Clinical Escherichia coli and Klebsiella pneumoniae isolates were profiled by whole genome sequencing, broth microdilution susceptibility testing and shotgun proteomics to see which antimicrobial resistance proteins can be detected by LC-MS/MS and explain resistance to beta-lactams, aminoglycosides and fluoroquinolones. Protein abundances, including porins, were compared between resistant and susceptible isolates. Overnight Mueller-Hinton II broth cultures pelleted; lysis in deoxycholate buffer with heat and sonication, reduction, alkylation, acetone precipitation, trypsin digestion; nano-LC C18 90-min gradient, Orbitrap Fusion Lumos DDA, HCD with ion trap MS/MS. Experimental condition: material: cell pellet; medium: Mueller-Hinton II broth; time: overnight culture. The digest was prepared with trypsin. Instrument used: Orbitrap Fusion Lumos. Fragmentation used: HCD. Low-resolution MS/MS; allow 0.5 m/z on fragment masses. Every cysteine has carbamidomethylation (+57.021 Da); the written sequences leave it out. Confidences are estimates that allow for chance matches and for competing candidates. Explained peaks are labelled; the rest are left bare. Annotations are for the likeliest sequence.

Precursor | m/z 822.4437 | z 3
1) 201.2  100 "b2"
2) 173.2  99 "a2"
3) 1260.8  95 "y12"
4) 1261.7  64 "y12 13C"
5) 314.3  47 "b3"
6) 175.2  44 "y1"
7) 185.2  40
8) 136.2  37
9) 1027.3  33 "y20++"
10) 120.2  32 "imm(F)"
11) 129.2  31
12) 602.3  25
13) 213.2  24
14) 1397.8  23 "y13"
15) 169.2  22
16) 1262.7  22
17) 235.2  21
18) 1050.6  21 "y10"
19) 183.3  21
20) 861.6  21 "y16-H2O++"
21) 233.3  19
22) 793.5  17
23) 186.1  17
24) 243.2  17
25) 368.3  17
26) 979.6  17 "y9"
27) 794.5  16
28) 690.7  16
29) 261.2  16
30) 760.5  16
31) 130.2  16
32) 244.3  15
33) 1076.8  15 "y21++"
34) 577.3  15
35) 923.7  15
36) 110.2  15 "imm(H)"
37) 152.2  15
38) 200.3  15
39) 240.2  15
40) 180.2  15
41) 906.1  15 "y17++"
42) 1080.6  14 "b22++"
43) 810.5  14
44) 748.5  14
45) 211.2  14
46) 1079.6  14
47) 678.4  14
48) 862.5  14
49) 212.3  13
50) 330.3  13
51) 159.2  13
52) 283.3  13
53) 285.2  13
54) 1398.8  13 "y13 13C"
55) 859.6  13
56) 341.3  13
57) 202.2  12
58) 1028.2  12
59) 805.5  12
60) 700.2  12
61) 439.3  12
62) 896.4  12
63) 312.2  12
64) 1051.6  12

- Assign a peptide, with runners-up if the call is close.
  1. TVLVGNAAQTLHPIAGQGFNLGMR | very strong, 99%

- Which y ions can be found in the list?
  y1, y9, y10, y12, y13, y17, y20 and y21.